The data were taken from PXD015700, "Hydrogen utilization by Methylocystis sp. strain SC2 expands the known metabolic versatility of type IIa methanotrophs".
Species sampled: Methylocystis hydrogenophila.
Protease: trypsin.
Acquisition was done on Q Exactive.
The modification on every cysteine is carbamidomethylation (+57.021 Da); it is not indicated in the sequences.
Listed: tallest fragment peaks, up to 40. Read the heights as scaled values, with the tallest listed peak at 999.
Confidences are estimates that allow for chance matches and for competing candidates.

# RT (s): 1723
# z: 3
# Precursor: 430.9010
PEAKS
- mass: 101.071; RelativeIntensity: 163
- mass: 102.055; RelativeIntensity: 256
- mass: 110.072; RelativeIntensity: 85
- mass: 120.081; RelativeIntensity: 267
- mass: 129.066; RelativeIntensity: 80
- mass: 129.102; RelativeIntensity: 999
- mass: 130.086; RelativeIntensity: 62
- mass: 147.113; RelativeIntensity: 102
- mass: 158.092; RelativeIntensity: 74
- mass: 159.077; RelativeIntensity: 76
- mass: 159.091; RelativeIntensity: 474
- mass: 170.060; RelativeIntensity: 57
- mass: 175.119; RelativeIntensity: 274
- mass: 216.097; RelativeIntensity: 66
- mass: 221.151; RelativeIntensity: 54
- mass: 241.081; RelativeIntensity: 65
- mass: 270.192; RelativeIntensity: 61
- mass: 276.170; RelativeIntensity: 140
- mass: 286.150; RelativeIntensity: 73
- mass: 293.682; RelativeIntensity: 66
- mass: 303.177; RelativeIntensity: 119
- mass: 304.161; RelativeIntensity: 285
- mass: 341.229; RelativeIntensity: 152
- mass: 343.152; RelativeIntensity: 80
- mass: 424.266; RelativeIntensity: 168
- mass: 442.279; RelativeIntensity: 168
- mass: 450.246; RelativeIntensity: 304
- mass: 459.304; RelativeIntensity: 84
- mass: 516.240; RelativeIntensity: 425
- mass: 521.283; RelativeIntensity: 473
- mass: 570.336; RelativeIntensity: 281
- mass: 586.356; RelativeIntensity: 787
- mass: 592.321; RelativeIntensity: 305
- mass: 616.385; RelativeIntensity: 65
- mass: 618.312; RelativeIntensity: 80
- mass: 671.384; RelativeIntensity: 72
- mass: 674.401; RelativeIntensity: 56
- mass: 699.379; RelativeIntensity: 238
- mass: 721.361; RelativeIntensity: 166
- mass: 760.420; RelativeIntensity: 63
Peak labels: 175.119 -> y1 +R | 303.177 -> y2 +Q | 450.246 -> y3 +F | 521.283 -> y4 +A | 592.321 -> y5 +A | 721.361 -> y6 +E | 270.192 -> b2 +RL | 341.229 -> b3 +A | 442.279 -> b4 +T | 570.336 -> b5 +Q | 699.379 -> b6 +E | 158.092 -> y1-NH3 | 286.150 -> y2-NH3 | 424.266 -> b4-H2O | 671.384 -> a6 | 101.071 -> imm Q | 102.055 -> imm E | 120.081 -> imm F
Matches:
1. RLATQEAAFQR | secure, 99%
Molecular formula: C55H91N19O17
Calculated mass: 1289.6840 Da
Intensity explained: 46%
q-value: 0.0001
Measured neutral mass: 1289.681 Da
Stretches of unproven order: R1-L2